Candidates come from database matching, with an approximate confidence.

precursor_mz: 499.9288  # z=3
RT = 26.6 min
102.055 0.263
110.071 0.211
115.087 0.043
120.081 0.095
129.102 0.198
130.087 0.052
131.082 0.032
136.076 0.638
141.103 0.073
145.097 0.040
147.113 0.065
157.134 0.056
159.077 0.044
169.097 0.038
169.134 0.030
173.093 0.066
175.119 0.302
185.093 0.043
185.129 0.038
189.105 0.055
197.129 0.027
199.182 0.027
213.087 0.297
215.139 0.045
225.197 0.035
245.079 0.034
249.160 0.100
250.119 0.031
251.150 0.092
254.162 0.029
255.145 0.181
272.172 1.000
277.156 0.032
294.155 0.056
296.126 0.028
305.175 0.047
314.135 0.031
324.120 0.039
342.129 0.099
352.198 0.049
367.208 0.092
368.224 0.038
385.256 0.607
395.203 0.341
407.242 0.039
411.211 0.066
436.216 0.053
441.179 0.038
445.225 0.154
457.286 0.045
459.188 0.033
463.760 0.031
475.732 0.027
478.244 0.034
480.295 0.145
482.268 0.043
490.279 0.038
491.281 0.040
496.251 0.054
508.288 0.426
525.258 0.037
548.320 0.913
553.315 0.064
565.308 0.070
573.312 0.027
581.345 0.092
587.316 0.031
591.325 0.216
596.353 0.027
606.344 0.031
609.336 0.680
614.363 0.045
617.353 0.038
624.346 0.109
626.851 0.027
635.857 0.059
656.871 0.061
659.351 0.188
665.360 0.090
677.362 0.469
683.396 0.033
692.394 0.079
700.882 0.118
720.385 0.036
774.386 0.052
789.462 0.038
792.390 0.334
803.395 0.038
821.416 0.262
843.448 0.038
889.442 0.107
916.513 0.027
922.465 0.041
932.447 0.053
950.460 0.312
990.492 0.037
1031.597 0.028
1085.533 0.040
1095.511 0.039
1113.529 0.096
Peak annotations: y1+ +R at 175.12 | y2+ +P at 272.17 | y3+ +I at 385.26 | y4+ +Y at 548.32 | y5+ +E at 677.36 | y6+ +D at 792.39 | y7+ +P at 889.44 | y7++ at 445.23 | y8+ +T at 990.49 | b2+ +TG at 159.08 | b4+ +VH at 395.20 | b5+ +I at 508.29 | b6+ +T at 609.34 | b6++ at 305.18 | b8+ +PD at 821.42 | b8++ at 411.21 | b9+ +E at 950.46 | b9++ at 475.73 | b10+ +Y at 1113.53 | y2-H2O+ at 254.16 | y2-NH3+ at 255.15 | y5-H2O+ at 659.35 | y6-H2O+ at 774.39 | y7-H2O++ at 436.22 | b5-H2O+ at 490.28 | b6-H2O+ at 591.33 | b9-H2O+ at 932.45 | b10-H2O+ at 1095.51 | a2+ at 131.08 | a4+ at 367.21 | a5+ at 480.30 | a6+ at 581.35 | a9+ at 922.47 | a10+ at 1085.53 | int(PD-CO) at 185.09 | int(IT-H2O) at 197.13 | int(PD) at 213.09 | int(IT) at 215.14 | int(DE) at 245.08 | int(YI-CO) at 249.16 | int(HI) at 251.15 | int(YI) at 277.16 | int(GVH) at 294.16 | int(TPD-H2O) at 296.13 | int(TPD) at 314.14 | int(PDE-H2O) at 324.12 | int(PDE) at 342.13 | int(HIT) at 352.20 | int(GVHI) at 407.24 | imm E at 102.06 | imm H at 110.07 | imm Y at 136.08
Proposed peptide: TGVHITPDEYIPR (99%)
Error: +1.5 ppm
Matched intensity: 80%
Cleavages seen: 10 of 12
Protein match: Serine/threonine protein kinase (Amuc_0078, B2ULD4)
Species: Akkermansia muciniphila
Measured neutral mass: 1496.765 Da
Order taken from the database: T1-G2, V3-H4

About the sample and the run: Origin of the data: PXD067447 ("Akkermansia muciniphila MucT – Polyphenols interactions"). Organism of origin: Akkermansia muciniphila ATCC BAA-835. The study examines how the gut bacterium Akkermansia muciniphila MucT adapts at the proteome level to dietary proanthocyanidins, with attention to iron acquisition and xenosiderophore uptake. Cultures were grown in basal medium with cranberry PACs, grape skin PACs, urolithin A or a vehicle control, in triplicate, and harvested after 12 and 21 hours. Conditions of this sample: strain: MucT (ATCC BAA-835); material: cells; medium: basal medium; treatment: vehicle control; time: 12 h. Cleavage enzyme: trypsin. MS instrument: Orbitrap Exploris 480 | fragmentation: HCD.